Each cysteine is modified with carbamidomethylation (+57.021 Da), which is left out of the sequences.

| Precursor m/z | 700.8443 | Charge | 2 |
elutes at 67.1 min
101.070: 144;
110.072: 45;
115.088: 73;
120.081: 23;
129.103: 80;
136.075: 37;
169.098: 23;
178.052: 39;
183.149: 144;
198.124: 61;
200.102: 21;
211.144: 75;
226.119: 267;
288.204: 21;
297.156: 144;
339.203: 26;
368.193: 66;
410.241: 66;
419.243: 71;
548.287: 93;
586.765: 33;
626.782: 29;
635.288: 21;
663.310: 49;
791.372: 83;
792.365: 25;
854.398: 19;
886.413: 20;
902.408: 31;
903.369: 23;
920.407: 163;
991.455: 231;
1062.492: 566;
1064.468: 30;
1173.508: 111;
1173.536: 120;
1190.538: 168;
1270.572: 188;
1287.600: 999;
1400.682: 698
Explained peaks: [(288.204, "y2"), (419.243, "y3"), (548.287, "y4"), (663.310, "y5"), (791.372, "y6"), (920.407, "y7"), (991.455, "y8"), (1062.492, "y9"), (1190.538, "y10"), (1287.600, "y11"), (211.144, "b2"), (339.203, "b3"), (410.241, "b4"), (902.408, "y7-H2O"), (1173.508, "y10-NH3"), (586.765, "y10-H2O++"), (1270.572, "y11-NH3"), (626.782, "b11-NH3++"), (183.149, "a2"), (1400.682, "prec"), (198.124, "int PQ-CO"), (200.102, "int QA"), (226.119, "int PQ"), (297.156, "int PQA"), (368.193, "int PQAA"), (101.070, "immonium Q")]
Suggested sequence: LPQAAEQDEMRL (confident, 99%)
Modified residues: none | Molecular formula: C58H97N17O21S | Calculated monoisotopic mass: 1399.6766 Da | Precursor mass error: -1.8 ppm | Backbone bonds with an ion: 10 of 11 | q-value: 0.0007 | Protein: Somatostatin (Sst, P60041) | Protein's organism: Mus musculus | Measured neutral mass: 1399.674 Da

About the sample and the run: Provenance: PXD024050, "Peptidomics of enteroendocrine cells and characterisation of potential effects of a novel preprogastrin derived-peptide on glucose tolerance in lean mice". Source organism: Mus musculus. Protease digestion: not performed. MS used: Q Exactive.